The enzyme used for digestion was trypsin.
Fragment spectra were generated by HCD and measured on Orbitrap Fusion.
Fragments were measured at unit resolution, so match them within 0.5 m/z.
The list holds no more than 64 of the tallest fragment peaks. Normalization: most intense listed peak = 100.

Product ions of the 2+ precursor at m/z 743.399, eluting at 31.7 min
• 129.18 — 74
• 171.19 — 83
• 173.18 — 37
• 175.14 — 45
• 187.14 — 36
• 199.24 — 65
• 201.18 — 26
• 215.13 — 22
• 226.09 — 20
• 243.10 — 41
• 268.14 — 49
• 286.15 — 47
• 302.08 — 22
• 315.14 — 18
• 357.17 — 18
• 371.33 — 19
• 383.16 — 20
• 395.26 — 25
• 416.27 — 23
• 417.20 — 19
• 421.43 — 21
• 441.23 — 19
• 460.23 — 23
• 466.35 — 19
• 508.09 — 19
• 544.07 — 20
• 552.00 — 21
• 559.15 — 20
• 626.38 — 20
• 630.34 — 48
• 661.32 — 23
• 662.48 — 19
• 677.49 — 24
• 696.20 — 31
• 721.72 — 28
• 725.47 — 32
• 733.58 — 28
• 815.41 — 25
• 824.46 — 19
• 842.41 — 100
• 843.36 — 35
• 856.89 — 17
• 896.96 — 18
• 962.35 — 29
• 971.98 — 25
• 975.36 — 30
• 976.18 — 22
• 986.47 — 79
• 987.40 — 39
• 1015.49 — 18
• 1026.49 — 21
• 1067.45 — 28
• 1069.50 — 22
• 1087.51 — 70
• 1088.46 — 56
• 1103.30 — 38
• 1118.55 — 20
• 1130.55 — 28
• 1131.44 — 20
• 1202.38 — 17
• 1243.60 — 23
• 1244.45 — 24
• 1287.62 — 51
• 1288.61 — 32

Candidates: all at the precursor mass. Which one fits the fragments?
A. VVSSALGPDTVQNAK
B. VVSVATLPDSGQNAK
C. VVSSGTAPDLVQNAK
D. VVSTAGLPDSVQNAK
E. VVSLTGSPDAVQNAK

Candidate E. A count of matched b and y ions gives 6 for A, 5 for B, 6 for C, 8 for D and 13 for E.

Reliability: firm, 99%
Marked peaks: 129.18 is y1-H2O, 171.19 is a2, 199.24 is b2, 201.18 is y2-NH3, 268.14 is b3-H2O, 286.15 is b3, 315.14 is y3-NH3, 371.33 is a4, 460.23 is y4, 626.38 is b7-H2O, 630.34 is y6, 842.41 is y8, 843.36 is y8 isotope, 986.47 is y10, 987.40 is y10 isotope, 1026.49 is b11, 1069.50 is y11-H2O, 1087.51 is y11, 1088.46 is y11 isotope, 1287.62 is y13, 1288.61 is y13 isotope